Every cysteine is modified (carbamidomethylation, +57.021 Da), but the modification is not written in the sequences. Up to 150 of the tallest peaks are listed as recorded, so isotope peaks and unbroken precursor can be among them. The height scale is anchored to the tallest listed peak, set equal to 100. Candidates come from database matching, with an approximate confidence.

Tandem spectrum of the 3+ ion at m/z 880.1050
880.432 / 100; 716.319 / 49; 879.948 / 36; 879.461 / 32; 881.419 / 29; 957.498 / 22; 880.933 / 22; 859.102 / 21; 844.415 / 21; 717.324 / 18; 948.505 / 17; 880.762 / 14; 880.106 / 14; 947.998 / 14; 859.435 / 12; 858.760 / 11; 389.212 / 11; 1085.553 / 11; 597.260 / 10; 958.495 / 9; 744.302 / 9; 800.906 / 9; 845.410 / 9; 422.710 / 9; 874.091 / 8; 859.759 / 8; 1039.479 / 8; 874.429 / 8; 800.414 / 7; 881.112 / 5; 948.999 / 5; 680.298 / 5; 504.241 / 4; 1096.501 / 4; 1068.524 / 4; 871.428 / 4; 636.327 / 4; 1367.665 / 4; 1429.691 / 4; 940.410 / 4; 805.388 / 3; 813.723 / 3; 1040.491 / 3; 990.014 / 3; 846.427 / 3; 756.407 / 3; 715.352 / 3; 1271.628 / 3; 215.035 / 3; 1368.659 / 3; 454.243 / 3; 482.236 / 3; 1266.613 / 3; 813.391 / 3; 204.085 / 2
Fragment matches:
716.319  y6
957.498  y8
859.102  precursor-CH4SO+++ isotope
844.415  y7
717.324  y6 isotope
948.505  y17++ isotope
947.998  y17++
859.435  precursor-CH4SO+++ 2nd isotope
858.760  precursor-CH4SO+++
389.212  y3
1085.553  y9
597.260  b6
958.495  y8 isotope
744.302  b7
422.710  y7++
874.091  precursor-H2O+++
1039.479  b10
874.429  precursor-H2O+++ isotope
800.414  y14++
948.999  y17++ 2nd isotope
680.298  b7-CH4SO
504.241  y4
1096.501  b11
1068.524  y9-NH3
636.327  y10++
1367.665  b14
1429.691  y12
940.410  b9
813.723  y22+++ isotope
1040.491  b10 isotope
715.352  y12++
1271.628  y10
1368.659  b14 isotope
482.236  b5
1266.613  b13
813.391  y22+++
First choice: LSSGHDM(+15.99)PVVGLGTWQIKPDDVDR
Confidence: 99%
PTMs: oxidation on M7; Monoisotopic mass: 2637.2857 Da; Backbone bonds with an ion: 16 of 23; Source protein: NADP-dependent oxidoreductase domain-containing protein (100116032, A0A7M7G397); Residues: 33-56; Species: Nasonia vitripennis; Precursor neutral mass: 2637.293 Da; Order not fixed by the main ion series: L1-S2, S3-H5, P8-V9, P19-D20, V22-R24

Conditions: This sample is of Nasonia vitripennis origin. Proteolytic enzyme: trypsin. Acquired on Q Exactive HF.